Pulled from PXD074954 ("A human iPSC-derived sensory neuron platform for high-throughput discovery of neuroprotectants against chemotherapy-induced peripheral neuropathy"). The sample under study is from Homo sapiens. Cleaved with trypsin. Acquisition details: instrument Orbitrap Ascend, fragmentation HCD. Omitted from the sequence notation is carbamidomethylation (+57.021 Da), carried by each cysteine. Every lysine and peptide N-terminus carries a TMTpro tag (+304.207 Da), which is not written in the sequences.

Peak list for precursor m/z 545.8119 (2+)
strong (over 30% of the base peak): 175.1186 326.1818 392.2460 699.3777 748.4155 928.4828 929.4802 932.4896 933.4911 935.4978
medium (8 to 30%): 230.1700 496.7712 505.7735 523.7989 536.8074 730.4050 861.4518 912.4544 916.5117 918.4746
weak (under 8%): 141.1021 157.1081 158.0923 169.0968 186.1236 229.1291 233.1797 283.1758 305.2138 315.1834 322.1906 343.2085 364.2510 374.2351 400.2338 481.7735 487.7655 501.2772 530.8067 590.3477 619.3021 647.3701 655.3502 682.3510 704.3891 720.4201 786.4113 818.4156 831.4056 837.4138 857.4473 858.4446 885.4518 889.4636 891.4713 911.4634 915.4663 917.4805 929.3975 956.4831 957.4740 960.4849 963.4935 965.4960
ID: SPTGTPAR
P(correct): 98%
Next best: none close
PTMs: only the fixed ones
Precursor mass error: -1.0 ppm
Matched intensity: 34%
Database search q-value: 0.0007
Protein match: Transformer-2 protein homolog alpha (TRA2A, Q13595)
Position in protein: 20-27
Neutral mass: 1089.609 Da
Peak assignments:
ion	m/z
y1-H2O	157.1081
y1-NH3	158.0923
y1	175.1186
y2-NH3	229.1291
whole tag	305.2138
y3-NH3	326.1818
y3	343.2085
a1	364.2510
b1	392.2460
y5	501.2772
precursor-H2O^2	536.8074
b3	590.3477
b4	647.3701
y7-NH3	682.3510
y7	699.3777
a5	720.4201
b5-H2O	730.4050
b5	748.4155
b7	916.5117